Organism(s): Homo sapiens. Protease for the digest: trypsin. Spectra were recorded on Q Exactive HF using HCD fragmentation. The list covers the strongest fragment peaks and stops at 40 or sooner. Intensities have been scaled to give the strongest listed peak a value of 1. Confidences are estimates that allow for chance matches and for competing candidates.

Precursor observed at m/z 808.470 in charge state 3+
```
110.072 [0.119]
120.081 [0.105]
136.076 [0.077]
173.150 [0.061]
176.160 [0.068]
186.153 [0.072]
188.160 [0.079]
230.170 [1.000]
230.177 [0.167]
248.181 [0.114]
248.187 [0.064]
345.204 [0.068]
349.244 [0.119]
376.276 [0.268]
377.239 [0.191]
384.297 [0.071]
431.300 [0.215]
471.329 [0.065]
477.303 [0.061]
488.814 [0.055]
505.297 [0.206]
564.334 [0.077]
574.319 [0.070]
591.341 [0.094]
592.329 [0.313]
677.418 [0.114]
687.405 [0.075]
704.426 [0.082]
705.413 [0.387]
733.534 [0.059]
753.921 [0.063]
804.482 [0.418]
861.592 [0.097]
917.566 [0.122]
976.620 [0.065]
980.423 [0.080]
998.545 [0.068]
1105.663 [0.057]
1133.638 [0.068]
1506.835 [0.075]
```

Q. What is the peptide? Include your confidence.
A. [TMT6plex]-FQSIVIGC[Carbamidomethyl]ALEDQK[TMT6plex]K[TMT6plex], 99%

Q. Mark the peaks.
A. immonium F at 120.081 | intact tag at 230.170 | a1 at 349.244 | y1 at 376.276 | b1 at 377.239 | y3^2 at 431.300 | a2 at 477.303 | y4^2 at 488.814 | b2 at 505.297 | a3 at 564.334 | b3-H2O at 574.319 | b3 at 592.329 | a4 at 677.418 | b4-H2O at 687.405 | b4 at 705.413 | y2 at 733.534 | y9^2 at 753.921 | b5 at 804.482 | y3 at 861.592 | b6 at 917.566 | y4 at 976.620 | y5 at 1105.663 | y9 at 1506.835